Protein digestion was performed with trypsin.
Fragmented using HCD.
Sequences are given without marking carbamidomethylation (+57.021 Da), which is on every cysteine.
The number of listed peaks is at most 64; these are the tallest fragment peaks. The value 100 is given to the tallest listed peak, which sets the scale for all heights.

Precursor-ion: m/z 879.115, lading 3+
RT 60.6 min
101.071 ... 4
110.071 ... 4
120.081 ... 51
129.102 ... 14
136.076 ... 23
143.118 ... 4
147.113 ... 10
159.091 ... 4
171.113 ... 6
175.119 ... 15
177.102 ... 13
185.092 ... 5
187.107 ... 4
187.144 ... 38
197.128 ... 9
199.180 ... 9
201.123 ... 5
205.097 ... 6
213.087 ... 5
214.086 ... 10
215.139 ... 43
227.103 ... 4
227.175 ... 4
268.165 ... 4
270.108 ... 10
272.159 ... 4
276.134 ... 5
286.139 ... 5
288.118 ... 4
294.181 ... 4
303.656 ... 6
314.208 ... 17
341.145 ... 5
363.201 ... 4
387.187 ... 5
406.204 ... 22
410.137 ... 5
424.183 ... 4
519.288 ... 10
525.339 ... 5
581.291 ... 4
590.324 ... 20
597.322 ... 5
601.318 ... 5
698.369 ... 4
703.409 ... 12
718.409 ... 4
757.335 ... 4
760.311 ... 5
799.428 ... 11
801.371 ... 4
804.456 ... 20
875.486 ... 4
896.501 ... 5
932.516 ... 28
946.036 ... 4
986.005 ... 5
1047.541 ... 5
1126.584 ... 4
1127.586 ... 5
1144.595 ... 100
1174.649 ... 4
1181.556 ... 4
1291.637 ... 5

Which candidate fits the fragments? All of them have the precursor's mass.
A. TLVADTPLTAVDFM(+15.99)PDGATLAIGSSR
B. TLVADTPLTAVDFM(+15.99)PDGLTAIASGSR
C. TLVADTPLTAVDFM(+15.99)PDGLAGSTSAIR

A, namely TLVADTPLTAVDFM(+15.99)PDGATLAIGSSR. Ion matches (b and y): 15 for A, 12 for B and 10 for C.

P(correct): 99%
Fragment ions: 120.081 (Imm-F), 143.118 (VA-CO internal), 171.113 (VA internal), 175.119 (y1), 185.092 (PD-CO internal), 187.144 (a2), 197.128 (b2-H2O), 213.087 (PD internal), 215.139 (b2), 270.108 (PDG internal), 272.159 (TAV internal), 286.139 (VAD internal), 288.118 (ADT internal), 314.208 (b3), 341.145 (PDGA internal), 387.187 (VADT internal), 406.204 (y4), 410.137 (DFM(+15.99) internal), 519.288 (y5), 590.324 (y6), 597.322 (PLTAVD internal), 601.318 (b6), 698.369 (b7), 703.409 (y7), 804.456 (y8), 875.486 (y9), 932.516 (y10), 1047.541 (y11), 1126.584 (y12-H2O), 1127.586 (y12-H2O 13C), 1144.595 (y12), 1291.637 (y13)